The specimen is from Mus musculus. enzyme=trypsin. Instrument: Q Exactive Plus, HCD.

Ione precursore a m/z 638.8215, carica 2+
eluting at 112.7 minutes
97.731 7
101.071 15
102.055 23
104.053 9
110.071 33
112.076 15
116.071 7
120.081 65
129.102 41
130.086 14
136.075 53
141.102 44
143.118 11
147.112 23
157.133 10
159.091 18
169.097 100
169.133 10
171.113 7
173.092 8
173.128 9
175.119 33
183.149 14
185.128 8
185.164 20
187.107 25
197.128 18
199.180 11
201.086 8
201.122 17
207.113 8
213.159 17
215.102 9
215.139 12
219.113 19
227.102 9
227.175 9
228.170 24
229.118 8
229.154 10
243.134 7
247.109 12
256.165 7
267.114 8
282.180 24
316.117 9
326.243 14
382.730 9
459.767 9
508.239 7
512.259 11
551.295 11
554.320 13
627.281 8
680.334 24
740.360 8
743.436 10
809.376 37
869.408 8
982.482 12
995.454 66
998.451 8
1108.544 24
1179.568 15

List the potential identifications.
PAIWEEFTQR (prob. 99%)

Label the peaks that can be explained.
175.119 (y1), 551.295 (y4), 680.334 (y5), 809.376 (y6), 995.454 (y7), 1108.544 (y8), 1179.568 (y9), 169.097 (b2), 282.180 (b3), 141.102 (a2), 101.071 (immonium Q), 102.055 (immonium E), 120.081 (immonium F), 159.091 (immonium W)

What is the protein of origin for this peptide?
Long-chain fatty acid transport protein 1 (Slc27a1, Q60714), residues 368 to 377.

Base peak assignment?
m/z 169.097 is assigned as b2, that is, the first 2 residues (PA), charge 1+.

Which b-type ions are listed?
b2 and b3.

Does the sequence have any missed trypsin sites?
No, none.